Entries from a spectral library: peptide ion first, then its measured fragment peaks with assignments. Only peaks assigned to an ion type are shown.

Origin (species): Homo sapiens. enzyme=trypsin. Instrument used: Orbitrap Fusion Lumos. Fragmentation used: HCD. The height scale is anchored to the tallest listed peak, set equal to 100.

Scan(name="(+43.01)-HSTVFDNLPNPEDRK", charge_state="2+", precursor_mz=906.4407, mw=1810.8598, ions={
    110.072: (27, "immonium H"),
    153.077: (25, "a1"),
    181.072: (29, "b1"),
    303.214: (42, "y2"),
    351.142: (33, "b3-H2O"),
    369.152: (12, "b3"),
    418.242: (16, "y3"),
    450.210: (17, "b4-H2O"),
    627.311: (13, "y5-NH3"),
    644.338: (28, "y5"),
    838.408: (15, "y7-NH3"),
    855.433: (100, "y7"),
    968.518: (20, "y8"),
    1065.535: (10, "y9-NH3"),
    1082.560: (62, "y9"),
    1197.589: (30, "y10"),
    1344.655: (57, "y11"),
    1443.721: (16, "y12"),
    1544.768: (16, "y13"),
    1631.803: (19, "y14")
})
Confidence in the match: probable, 90%

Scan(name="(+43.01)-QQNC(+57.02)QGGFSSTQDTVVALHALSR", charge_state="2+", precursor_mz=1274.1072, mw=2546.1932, ions={
    120.081: (21, "immonium F"),
    172.072: (16, "b1"),
    175.119: (37, "y1"),
    262.151: (31, "y2"),
    375.236: (28, "y3"),
    403.140: (19, "internal QNC(+57.02)"),
    414.174: (16, "b3"),
    446.273: (63, "y4"),
    557.177: (18, "b4-NH3"),
    566.304: (19, "y5-NH3"),
    574.205: (17, "b4"),
    583.332: (100, "y5"),
    696.417: (53, "y6"),
    742.260: (14, "b6-NH3"),
    767.453: (98, "y7"),
    866.521: (73, "y8"),
    965.590: (24, "y9"),
    1066.639: (61, "y10"),
    1181.665: (32, "y11"),
    1309.727: (22, "y12"),
    1410.772: (21, "y13"),
    1497.803: (23, "y14"),
    1584.836: (47, "y15"),
    1788.938: (13, "y17"),
    1845.947: (21, "y18")
})
Confidence in the match: probable, 90%